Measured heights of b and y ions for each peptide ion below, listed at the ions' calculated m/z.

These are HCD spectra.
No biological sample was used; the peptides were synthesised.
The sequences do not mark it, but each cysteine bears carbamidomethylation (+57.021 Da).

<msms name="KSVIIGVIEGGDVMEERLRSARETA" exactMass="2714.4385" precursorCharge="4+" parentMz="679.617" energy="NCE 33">
<Mz>191.103 216.134 315.203 353.872 428.287 516.603 530.305 541.371 592.960 594.826 598.392 635.974 673.669 697.461 706.692 725.699 763.394 764.408 774.402 801.088 834.111 860.426 863.122 888.937 953.458 1010.000 1059.534 1088.045 1144.587</Mz>
<rel_int>50 90 120 40 120 200 50 100 230 80 80 100 310 200 150 1000 910 90 220 510 230 70 430 400 370 270 50 370 140</rel_int>
<annotation>"y2" "b2" "b3" "y9+++" "b4" "y13+++" "y9++" "b5" "y16+++" "y10++" "b6" "y17+++" "y18+++" "b7" "y19+++" "y20+++" "y21+++" "b15++" "y13++" "y22+++" "y23+++" "y15++" "y24+++" "y16++" "y17++" "y18++" "y19++" "y20++" "y21++"</annotation>
</msms>

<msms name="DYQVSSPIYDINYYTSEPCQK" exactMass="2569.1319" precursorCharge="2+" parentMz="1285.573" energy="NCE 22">
<Mz>407.156 506.225 532.255 593.257 661.297 680.289 748.329 849.377 890.425 945.933 989.449 1012.440 1146.528 1175.504 1281.600 1289.547 1402.631 1517.658 1558.706 1680.721 1721.769 1890.858 1977.890</Mz>
<rel_int>390 490 1000 100 170 190 230 350 70 150 190 340 260 170 80 290 70 210 90 290 70 730 190</rel_int>
<annotation>"b3" "b4" "y4" "b5" "y5" "b6" "y6" "y7" "b8" "y15++" "y16++" "y8" "y19++" "y9" "b11" "y10" "y11" "y12" "b13" "y13" "b14" "y15" "y16"</annotation>
</msms>

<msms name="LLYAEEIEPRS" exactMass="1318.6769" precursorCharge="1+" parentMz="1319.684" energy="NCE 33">
<Mz>227.175 359.204 390.239 461.276 488.246 590.318 601.330 719.361 730.373 832.445 859.416 930.453 961.488 1093.516 1214.642</Mz>
<rel_int>80 1000 100 60 30 90 180 170 170 50 20 40 30 30 70</rel_int>
<annotation>"b2" "y3" "b3" "b4" "y4" "b5" "y5" "b6" "y6" "b7" "y7" "y8" "b8" "y9" "b10"</annotation>
</msms>

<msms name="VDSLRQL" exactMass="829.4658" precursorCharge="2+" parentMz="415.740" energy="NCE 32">
<Mz>132.102 215.103 260.160 302.135 416.262 529.346 571.320 616.378 731.405</Mz>
<rel_int>10 200 30 20 160 110 20 960 1000</rel_int>
<annotation>"y1" "b2" "y2" "b3" "y3" "y4" "b5" "y5" "y6"</annotation>
</msms>

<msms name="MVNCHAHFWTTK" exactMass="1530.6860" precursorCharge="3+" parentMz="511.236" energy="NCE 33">
<Mz>147.113 231.116 248.160 321.628 345.159 349.208 410.211 425.676 445.730 499.210 514.259 535.287 592.250 594.274 642.774 651.296 682.356 700.830 713.286 819.415 850.345 890.452 997.413 1027.511 1187.542</Mz>
<rel_int>450 240 420 10 30 330 70 40 40 20 340 270 90 290 320 1000 280 650 20 310 20 290 20 190 40</rel_int>
<annotation>"y1" "b2" "y2" "b5++" "b3" "y3" "y6++" "b7++" "y7++" "b8++" "y8++" "y4" "b9++" "y9++" "b10++" "y10++" "y5" "y11++" "b6" "y6" "b7" "y7" "b8" "y8" "y9"</annotation>
</msms>

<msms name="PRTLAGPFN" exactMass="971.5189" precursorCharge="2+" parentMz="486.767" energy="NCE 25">
<Mz>133.061 254.161 280.129 298.679 347.206 355.209 377.182 420.740 434.203 468.293 505.241 539.330 596.352 693.404 719.372 840.473 875.473</Mz>
<rel_int>660 50 40 40 480 10 180 200 230 140 70 440 870 20 20 1000 20</rel_int>
<annotation>"y1" "b2" "y2" "b6++" "b7++" "b3" "y3" "b8++" "y4" "b4" "y5" "b5" "b6" "b7" "y7" "b8" "y8"</annotation>
</msms>

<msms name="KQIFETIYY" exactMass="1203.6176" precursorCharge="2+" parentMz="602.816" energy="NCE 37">
<Mz>182.081 257.161 345.145 370.245 517.313 646.356 747.404 860.488</Mz>
<rel_int>1000 158 737 316 211 263 526 316</rel_int>
<annotation>"y1" "b2" "y2" "b3" "b4" "b5" "b6" "b7"</annotation>
</msms>

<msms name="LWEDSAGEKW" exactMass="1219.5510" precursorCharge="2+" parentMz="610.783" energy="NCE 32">
<Mz>205.097 300.171 333.192 429.213 462.235 519.256 554.241 590.293 677.325 792.352 888.373 921.395 1107.474</Mz>
<rel_int>130 470 400 40 60 170 40 120 250 380 20 1000 300</rel_int>
<annotation>"y1" "b2" "y2" "b3" "y3" "y4" "y9++" "y5" "y6" "y7" "b8" "y8" "y9"</annotation>
</msms>

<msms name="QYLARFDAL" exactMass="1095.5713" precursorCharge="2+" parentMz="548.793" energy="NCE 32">
<Mz>132.102 203.139 292.129 405.213 483.246 621.336 632.352 692.373 805.457 894.447 965.484 968.520</Mz>
<rel_int>400 140 70 60 220 170 30 680 1000 70 40 200</rel_int>
<annotation>"y1" "y2" "b2" "b3" "b8++" "y5" "b5" "y6" "y7" "b7" "b8" "y8"</annotation>
</msms>

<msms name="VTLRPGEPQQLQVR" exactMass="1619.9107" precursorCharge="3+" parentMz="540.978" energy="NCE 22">
<Mz>175.119 201.123 258.169 274.187 322.198 377.216 402.246 425.743 434.754 470.309 489.772 515.330 553.801 576.312 610.343 643.389 654.363 674.373 710.905 723.907 753.425 761.428 771.447 850.478 868.500 978.537 1106.595</Mz>
<rel_int>30 220 20 50 20 130 150 50 1000 140 200 280 220 160 70 420 110 30 720 20 750 400 50 10 80 60 20</rel_int>
<annotation>"y1" "b2" "y4++" "y2" "y5++" "b7++" "y3" "b8++" "y7++" "b4" "b9++" "y4" "b10++" "y10++" "b11++" "y5" "y11++" "b12++" "y12++" "b13++" "b7" "y13++" "y6" "b8" "y7" "b9" "b10"</annotation>
</msms>

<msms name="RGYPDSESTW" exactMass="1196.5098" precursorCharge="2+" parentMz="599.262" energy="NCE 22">
<Mz>205.097 306.145 377.193 393.177 403.177 446.693 589.273 676.305 805.348 821.331 892.380 993.427</Mz>
<rel_int>630 260 80 60 20 20 50 40 290 70 330 1000</rel_int>
<annotation>"y1" "y2" "b3" "y3" "b7++" "b8++" "b5" "b6" "b7" "y7" "b8" "b9"</annotation>
</msms>

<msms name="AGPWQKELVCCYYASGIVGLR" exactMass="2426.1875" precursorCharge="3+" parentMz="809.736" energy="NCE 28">
<Mz>175.119 226.119 345.224 412.198 444.293 455.743 505.277 540.257 557.377 585.292 614.398 629.816 665.308 701.430 709.831 746.839 772.468 797.394 828.371 910.478 935.531 1009.547 1098.594 1101.545 1169.577 1258.625 1329.608 1418.656</Mz>
<rel_int>100 30 160 120 150 20 20 120 50 20 330 30 80 740 60 80 1000 100 30 190 850 290 310 30 80 150 20 110</rel_int>
<annotation>"y1" "b3" "y3" "b4" "y4" "b8++" "b9++" "b5" "y5" "b10++" "y6" "y11++" "b11++" "y7" "y12++" "b12++" "y8" "b7" "b13++" "b8" "y9" "b9" "y10" "y18++" "b10" "y11" "b11" "y12"</annotation>
</msms>

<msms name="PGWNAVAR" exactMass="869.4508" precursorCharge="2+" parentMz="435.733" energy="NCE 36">
<Mz>155.081 175.119 246.156 341.161 345.224 416.262 455.204 526.241 530.305 716.384 773.405</Mz>
<rel_int>240 330 110 60 120 260 40 30 530 320 1000</rel_int>
<annotation>"b2" "y1" "y2" "b3" "y3" "y4" "b4" "b5" "y5" "y6" "y7"</annotation>
</msms>

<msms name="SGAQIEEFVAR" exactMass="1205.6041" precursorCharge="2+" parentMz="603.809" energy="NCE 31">
<Mz>145.061 175.119 216.098 246.156 344.156 345.224 457.241 492.293 496.264 586.283 621.336 750.378 863.462 991.521 1062.558</Mz>
<rel_int>190 100 290 140 410 100 80 210 30 20 310 1000 740 120 20</rel_int>
<annotation>"b2" "y1" "b3" "y2" "b4" "y3" "b5" "y4" "y8++" "b6" "y5" "y6" "y7" "y8" "y9"</annotation>
</msms>